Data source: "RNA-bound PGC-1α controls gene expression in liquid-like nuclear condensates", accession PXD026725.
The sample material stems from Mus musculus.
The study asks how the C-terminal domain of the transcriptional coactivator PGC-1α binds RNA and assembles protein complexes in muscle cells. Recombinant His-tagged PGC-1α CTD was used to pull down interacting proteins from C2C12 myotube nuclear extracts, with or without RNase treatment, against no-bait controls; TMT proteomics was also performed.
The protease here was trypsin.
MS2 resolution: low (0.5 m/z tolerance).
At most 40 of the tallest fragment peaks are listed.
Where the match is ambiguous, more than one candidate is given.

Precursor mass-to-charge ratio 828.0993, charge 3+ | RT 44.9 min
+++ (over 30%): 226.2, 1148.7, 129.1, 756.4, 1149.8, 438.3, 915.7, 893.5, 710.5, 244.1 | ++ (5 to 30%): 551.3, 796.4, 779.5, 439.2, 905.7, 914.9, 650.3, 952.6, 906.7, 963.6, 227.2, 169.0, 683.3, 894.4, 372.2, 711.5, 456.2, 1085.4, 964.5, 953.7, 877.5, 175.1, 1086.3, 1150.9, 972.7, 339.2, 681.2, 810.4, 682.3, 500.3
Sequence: ESPPQDPDENPKPVLEPLKGAPK
Posterior probability: 90%
Calculated mass: 2481.2751 Da
Matched intensity: 49%
Backbone bonds with an ion: 10 of 22
Protein: Obscurin-like protein 1 (Obsl1, D3YYU8)
Residues the ladder does not order: E1-S2, P4-Q5, P7-K12, P13-V14, L15-E16, P17-L18, G20-A21, P22-K23
Peaks accounted for: [(129.1, "y1-H2O"), (226.2, "y2-H2O"), (244.1, "y2"), (372.2, "y4"), (500.3, "y5"), (710.5, "y7"), (711.5, "y7+i"), (756.4, "y21³⁺"), (914.9, "y17²⁺"), (952.6, "y9"), (963.6, "y18-H2O²⁺"), (972.7, "y18²⁺"), (1085.4, "y20²⁺"), (1148.7, "y11"), (1149.8, "y11+i")]